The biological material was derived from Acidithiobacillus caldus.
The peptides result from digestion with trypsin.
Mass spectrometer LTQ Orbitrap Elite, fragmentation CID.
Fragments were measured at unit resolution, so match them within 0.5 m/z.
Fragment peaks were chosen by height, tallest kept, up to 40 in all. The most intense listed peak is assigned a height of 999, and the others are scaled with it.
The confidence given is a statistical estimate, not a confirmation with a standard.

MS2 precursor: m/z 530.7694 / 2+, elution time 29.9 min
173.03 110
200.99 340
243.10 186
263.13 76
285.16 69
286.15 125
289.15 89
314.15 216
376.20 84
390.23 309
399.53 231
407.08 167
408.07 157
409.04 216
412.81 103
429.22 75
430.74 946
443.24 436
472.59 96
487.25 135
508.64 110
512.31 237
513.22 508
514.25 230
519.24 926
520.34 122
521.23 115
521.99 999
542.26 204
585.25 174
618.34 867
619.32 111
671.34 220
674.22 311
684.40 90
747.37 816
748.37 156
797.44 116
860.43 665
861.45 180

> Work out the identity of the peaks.
521.99 -> precursor-H2O++; 430.74 -> y7++; 519.24 -> y4; 618.34 -> y5; 747.37 -> y6; 860.43 -> y7; 443.24 -> b4; 200.99 -> b2; 390.23 -> y3; 671.34 -> b6; 314.15 -> b3; 542.26 -> b5; 861.45 -> y7 isotope; 748.37 -> y6 isotope; 286.15 -> a3; 520.34 -> y4 isotope; 619.32 -> y5 isotope; 173.03 -> a2; 289.15 -> y2

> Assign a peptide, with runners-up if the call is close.
AEIEVETNR
Confidence: near certain, 99%
Not ruled out: none found

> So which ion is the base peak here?
m/z 521.99 is identified as precursor-H2O++, representing the whole peptide after loss of water.

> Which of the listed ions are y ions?
y2, y3, y4, y5, y6 and y7.

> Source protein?
ATP synthase subunit b (atpF, A0A1E7YIZ8), residues 110 to 118.

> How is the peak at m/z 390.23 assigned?
At m/z 390.23 the ion is y3, which denotes the last 3 residues (TNR), charge 1+.